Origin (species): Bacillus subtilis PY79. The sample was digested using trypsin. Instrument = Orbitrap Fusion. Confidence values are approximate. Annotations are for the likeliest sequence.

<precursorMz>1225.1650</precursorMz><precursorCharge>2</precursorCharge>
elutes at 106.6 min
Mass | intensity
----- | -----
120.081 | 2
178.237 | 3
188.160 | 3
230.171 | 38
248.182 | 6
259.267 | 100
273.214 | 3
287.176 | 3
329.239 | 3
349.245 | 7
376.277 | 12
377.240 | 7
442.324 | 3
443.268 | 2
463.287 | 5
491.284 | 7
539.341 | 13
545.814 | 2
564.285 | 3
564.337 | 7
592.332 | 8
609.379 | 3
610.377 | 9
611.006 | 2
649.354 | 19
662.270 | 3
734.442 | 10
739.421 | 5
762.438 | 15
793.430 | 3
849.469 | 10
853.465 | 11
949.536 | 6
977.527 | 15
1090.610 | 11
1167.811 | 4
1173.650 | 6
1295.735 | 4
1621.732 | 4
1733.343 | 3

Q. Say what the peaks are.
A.
* 376.28 = y1+ +K[TMT6plex]
* 539.34 = y2+ +Y
* 610.38 = y3+ +A
* 739.42 = y4+ +E
* 853.47 = y5+ +N
* 377.24 = b1+ +[TMT6plex]-F
* 491.28 = b2+ +N
* 592.33 = b3+ +T
* 649.35 = b4+ +G
* 762.44 = b5+ +I
* 849.47 = b6+ +S
* 977.53 = b7+ +Q
* 1090.61 = b8+ +L
* 1173.65 = b9-CH4SO+
* 349.25 = a1+
* 463.29 = a2+
* 564.34 = a3+
* 734.44 = a5+
* 949.54 = a7+
* 120.08 = imm(F)
* 230.17 = cleaved tag

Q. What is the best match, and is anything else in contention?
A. [TMT6plex]-FNTGISQLM[Oxidation]VFINEAYK[TMT6plex] (0.99)

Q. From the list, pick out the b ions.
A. b1, b2, b3, b4, b5, b6, b7 and b8.